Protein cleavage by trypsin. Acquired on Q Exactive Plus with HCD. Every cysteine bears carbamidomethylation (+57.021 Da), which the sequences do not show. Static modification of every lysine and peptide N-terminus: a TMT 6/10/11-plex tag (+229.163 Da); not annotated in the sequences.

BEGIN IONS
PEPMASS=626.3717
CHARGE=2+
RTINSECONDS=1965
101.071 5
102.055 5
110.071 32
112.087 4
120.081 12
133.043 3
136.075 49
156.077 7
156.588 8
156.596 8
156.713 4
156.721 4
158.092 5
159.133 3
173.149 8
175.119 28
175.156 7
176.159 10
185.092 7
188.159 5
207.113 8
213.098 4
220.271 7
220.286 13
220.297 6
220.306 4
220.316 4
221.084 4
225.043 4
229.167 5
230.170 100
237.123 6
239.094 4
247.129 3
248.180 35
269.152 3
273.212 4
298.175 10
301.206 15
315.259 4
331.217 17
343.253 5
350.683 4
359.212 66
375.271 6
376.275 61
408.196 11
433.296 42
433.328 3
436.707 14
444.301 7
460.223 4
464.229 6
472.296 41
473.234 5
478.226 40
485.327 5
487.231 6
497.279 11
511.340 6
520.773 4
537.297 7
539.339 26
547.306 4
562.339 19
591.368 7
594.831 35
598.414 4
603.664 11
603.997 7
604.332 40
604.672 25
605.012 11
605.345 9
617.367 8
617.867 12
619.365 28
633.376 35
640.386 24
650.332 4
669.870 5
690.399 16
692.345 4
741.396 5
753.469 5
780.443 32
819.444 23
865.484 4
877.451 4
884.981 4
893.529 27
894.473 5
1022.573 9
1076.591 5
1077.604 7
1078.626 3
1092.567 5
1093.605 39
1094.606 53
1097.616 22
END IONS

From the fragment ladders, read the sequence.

The neutral mass of the precursor (m/z 626.3717, 2+) is 1250.729 Da.

y series from the C-terminal end, starting value H2O + H+ (19.018):
y1 376.275: +357.257 = K(+229.16)
y2 433.296: +57.021 = G
y3 562.339: +129.043 = E
y4 633.376: +71.037 = A
y5 780.443: +147.067 = F
y6 893.529: +113.086 = L/I
Going from the last y ion to the whole peptide (MH+): 358.21 = E with the terminal +229.16

b ions: N-terminus first, starting mass one proton (1.007):
b1 359.212: +358.205 = E with the terminal +229.16
b2 472.296: +113.084 = L/I
b3 619.365: +147.069 = F
b4 690.399: +71.034 = A
b5 819.444: +129.045 = E
Last b ion to MH+ minus water: 414.28 = a gap (could be G + K(+229.16), in either order)

With a calculated mass of 1250.728 Da, ELFAEGK is the matched peptide. These steps cannot tell L from I.

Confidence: firm
Ions assigned: imm. E = 102.055, imm. F = 120.081, cleaved tag = 230.170, a1 = 331.217, b1 = 359.212, y1 = 376.275, y2 = 433.296, a2 = 444.301, b2 = 472.296, y3 = 562.339, a3 = 591.368, prec-H2O(2+) = 617.367, prec-H2O(2+) iso1 = 617.867, b3 = 619.365, y4 = 633.376, b4 = 690.399, y5 = 780.443, b5 = 819.444, y6 = 893.529